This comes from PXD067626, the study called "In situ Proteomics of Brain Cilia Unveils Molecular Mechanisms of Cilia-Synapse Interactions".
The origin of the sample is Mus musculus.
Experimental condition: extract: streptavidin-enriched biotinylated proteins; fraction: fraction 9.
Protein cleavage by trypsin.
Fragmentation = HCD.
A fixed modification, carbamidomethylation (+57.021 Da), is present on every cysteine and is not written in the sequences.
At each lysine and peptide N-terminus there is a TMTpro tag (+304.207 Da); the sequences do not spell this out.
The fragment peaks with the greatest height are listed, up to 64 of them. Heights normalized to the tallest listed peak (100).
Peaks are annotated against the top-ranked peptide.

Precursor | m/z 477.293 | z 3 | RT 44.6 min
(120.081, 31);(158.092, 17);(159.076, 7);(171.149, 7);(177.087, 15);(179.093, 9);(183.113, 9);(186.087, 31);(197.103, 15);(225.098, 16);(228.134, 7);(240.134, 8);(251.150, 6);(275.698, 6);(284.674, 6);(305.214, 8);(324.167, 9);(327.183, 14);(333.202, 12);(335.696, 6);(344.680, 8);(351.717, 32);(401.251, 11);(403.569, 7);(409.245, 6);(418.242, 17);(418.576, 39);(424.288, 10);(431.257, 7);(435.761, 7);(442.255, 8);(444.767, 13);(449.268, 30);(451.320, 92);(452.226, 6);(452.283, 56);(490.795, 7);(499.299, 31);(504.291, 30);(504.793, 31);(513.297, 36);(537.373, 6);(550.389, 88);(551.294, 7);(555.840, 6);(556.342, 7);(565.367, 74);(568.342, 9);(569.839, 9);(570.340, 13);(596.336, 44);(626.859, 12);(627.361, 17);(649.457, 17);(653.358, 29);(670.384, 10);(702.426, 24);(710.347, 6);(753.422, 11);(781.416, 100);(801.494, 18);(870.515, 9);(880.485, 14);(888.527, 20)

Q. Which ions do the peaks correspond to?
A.
451.320: y1 +K
550.389: y2 +V
275.698: y2(2+)
649.457: y3 +V
449.268: b2 +GS
596.336: b3 +F
653.358: b4 +G
781.416: b5 +Q
880.485: b6 +V
431.257: b2-H2O
568.342: a3
753.422: a5
120.081: imm(F)
305.214: intact tag

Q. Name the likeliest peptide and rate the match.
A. GSFGQVVK (confidence 98%)

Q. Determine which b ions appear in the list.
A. b2, b3, b4, b5 and b6.